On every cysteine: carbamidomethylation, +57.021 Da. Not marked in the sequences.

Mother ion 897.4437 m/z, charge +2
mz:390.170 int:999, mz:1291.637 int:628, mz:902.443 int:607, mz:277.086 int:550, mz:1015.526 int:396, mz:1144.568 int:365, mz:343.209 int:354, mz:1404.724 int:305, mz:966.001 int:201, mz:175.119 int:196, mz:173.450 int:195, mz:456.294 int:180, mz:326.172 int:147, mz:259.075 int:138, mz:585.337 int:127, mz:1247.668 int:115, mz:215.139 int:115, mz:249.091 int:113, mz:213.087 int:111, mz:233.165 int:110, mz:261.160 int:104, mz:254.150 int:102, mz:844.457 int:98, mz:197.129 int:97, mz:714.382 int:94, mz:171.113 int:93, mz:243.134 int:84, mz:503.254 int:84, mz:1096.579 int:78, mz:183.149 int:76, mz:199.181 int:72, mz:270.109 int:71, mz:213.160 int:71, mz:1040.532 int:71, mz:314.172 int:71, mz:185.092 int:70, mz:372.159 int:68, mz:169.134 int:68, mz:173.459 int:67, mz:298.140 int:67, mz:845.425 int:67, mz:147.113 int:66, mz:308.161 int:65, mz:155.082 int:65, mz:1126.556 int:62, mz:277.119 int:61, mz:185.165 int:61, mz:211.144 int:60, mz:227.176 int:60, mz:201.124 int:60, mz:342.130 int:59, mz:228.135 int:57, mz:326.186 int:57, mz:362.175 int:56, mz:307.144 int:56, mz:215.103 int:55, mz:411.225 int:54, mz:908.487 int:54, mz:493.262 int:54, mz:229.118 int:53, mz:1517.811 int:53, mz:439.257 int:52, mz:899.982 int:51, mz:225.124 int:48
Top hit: M[+15.9949]ELLFEIGMEEIPAR, very strong
Calculated monoisotopic mass: 1792.8739 Da
Mass error: -0.6 ppm
Bond coverage: 12 of 14
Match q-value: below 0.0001
Protein's organism: Fusobacterium nucleatum
Peaks accounted for:
mz:390.170 int:999 b3, mz:1291.637 int:628 y11, mz:902.443 int:607 y8, mz:277.086 int:550 b2, mz:1015.526 int:396 y9, mz:1144.568 int:365 y10, mz:343.209 int:354 y3, mz:1404.724 int:305 y12, mz:966.001 int:201 ?, mz:175.119 int:196 y1, mz:173.450 int:195 ?, mz:456.294 int:180 y4, mz:326.172 int:147 b3-CH4SO, mz:259.075 int:138 b2-H2O, mz:585.337 int:127 y5, mz:1247.668 int:115 ?, mz:215.139 int:115 EL-CO internal, mz:249.091 int:113 a2, mz:213.087 int:111 b2-CH4SO, mz:233.165 int:110 LF-CO internal, mz:261.160 int:104 LF internal, mz:254.150 int:102 ?, mz:844.457 int:98 ?, mz:197.129 int:97 ?, mz:714.382 int:94 y6, mz:171.113 int:93 IG internal, mz:243.134 int:84 EL internal, mz:503.254 int:84 b4, mz:1096.579 int:78 ?, mz:183.149 int:76 IP-CO internal, mz:199.181 int:72 LL-CO internal, mz:270.109 int:71 ?, mz:213.160 int:71 ?, mz:1040.532 int:71 ?, mz:314.172 int:71 ?, mz:185.092 int:70 ?, mz:372.159 int:68 b3-H2O, mz:169.134 int:68 ?, mz:173.459 int:67 ?, mz:298.140 int:67 ?, mz:845.425 int:67 y7, mz:147.113 int:66 ?, mz:308.161 int:65 ?, mz:155.082 int:65 ?, mz:1126.556 int:62 y10-H2O, mz:277.119 int:61 FE internal, mz:185.165 int:61 ?, mz:211.144 int:60 IP internal, mz:227.176 int:60 LL internal, mz:201.124 int:60 ?, mz:342.130 int:59 ?, mz:228.135 int:57 ?, mz:326.186 int:57 y3-NH3, mz:362.175 int:56 a3, mz:307.144 int:56 ?, mz:215.103 int:55 ?, mz:411.225 int:54 EIPA internal, mz:908.487 int:54 ?, mz:493.262 int:54 ?, mz:229.118 int:53 ?, mz:1517.811 int:53 y13, mz:439.257 int:52 b4-CH4SO, mz:899.982 int:51 ?, mz:225.124 int:48 EL-H2O internal

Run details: Sample species: Fusobacterium nucleatum subsp. nucleatum ATCC 23726. Sample conditions: strain: ATCC 23726; material: cells; genome: NZ_CP028109.1. Protease: trypsin. Note that the data were acquired on Orbitrap Fusion with HCD fragmentation.